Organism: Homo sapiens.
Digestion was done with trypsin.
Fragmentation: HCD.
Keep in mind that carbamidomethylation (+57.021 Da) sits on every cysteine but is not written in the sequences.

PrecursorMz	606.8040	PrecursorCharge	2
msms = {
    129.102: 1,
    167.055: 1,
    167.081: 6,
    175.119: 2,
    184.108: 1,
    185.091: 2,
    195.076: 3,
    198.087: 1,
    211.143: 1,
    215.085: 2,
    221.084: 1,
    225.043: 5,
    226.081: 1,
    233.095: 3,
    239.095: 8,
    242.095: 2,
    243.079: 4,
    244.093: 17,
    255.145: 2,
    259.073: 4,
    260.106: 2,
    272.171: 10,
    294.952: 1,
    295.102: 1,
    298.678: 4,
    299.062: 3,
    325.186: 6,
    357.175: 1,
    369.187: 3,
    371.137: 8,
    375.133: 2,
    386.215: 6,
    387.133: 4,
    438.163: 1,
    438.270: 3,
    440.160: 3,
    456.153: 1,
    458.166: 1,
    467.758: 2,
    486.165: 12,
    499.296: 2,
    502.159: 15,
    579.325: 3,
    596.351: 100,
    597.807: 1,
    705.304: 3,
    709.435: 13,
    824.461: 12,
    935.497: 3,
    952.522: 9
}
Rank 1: Q(+0.98)MQDIPINPR
Estimated confidence: 85%
Competing matches: QMQ(+0.98)DIPINPR (10%)
The peaks do not settle the modification site.
Modified residues: deamidation on Q1
Chemical formula: C51H85N15O17S
Error: -2.8 ppm
Intensity explained: 76%
Protein: DNA polymerase iota (POLI, Q9UNA4)
Residues: 576-585
Taxon: Homo sapiens
Order not fixed by the main ion series: Q1-M2
Peak labels (first sequence):
ion	m/z
y1	175.12
y2	272.17
y3	386.22
y4	499.30
y5	596.35
y5++	298.68
y6	709.44
y7	824.46
y8	952.52
y2-NH3	255.15
y3-NH3	369.19
y5-NH3	579.33
y8-NH3	935.50
y8-H2O++	467.76
b2-H2O	243.08
b3-H2O	371.14
b4-H2O	486.17
a2	233.10
int. IP	211.14
int. QD	244.09
int. MQ	260.11
int. PIN	325.19
int. QDI	357.18
int. MQD	375.13
int. IPIN	438.27